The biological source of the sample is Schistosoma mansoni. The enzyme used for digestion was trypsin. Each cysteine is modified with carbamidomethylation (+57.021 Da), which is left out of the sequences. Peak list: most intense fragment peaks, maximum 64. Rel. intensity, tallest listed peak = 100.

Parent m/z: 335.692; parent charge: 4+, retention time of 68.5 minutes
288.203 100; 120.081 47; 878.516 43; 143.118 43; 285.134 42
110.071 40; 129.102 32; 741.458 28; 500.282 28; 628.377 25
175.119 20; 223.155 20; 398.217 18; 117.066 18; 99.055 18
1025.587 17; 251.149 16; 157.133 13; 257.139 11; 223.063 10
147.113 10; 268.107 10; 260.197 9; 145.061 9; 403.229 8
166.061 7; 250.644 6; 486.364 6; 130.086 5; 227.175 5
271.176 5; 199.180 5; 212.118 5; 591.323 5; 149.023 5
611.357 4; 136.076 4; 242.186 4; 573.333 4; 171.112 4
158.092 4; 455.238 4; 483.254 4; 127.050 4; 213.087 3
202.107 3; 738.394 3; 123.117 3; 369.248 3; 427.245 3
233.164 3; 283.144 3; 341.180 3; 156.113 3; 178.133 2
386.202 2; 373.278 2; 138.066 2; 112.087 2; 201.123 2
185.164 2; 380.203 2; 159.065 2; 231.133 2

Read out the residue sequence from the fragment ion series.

The precursor sits at m/z 335.692 with charge 4+, so the neutral mass is 1338.739 Da.

The y ions, taken from the C-terminus, build up from water plus a proton (19.018):
y1 175.119: +156.101 = R
y2 288.203: +113.084 = L/I
y3 403.229: +115.026 = D
y4 500.282: +97.053 = P
y5 628.377: +128.095 = K
y6 741.458: +113.081 = L/I
y7 878.516: +137.058 = H
y8 1025.587: +147.071 = F
From the last y ion to the intact peptide (MH+): 314.16 = tentatively K + W, order unknown

Partial sequence: (314.16 Da)FHLKPDLR. Any L could be I.

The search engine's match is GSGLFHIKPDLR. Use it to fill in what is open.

GSGL accounts for the 314.16 gap (calc. 314.159).
Whole peptide: calculated 1338.741 Da, measured 1338.739.

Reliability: very strong
Assignments:
y2+ 288.203
imm F 120.081
y7+ 878.516
internal GL-CO 143.118
internal FH 285.134
imm H 110.071
y6+ 741.458
y4+ 500.282
y5+ 628.377
y1+ 175.119
internal HI-CO 223.155
internal LFH 398.217
a2+ 117.066
y8+ 1025.587
internal HI 251.149
internal FH-CO 257.139
b2+ 145.061
y3+ 403.229
y4++ 250.644
y2-NH3+ 271.176
internal IK 242.186
internal GL 171.112
y1-NH3+ 158.092
internal GLFH 455.238
y4-NH3+ 483.254
b2-H2O+ 127.050
internal PD 213.087
internal KPD 341.180
y3-NH3+ 386.202
imm R-NH3 112.087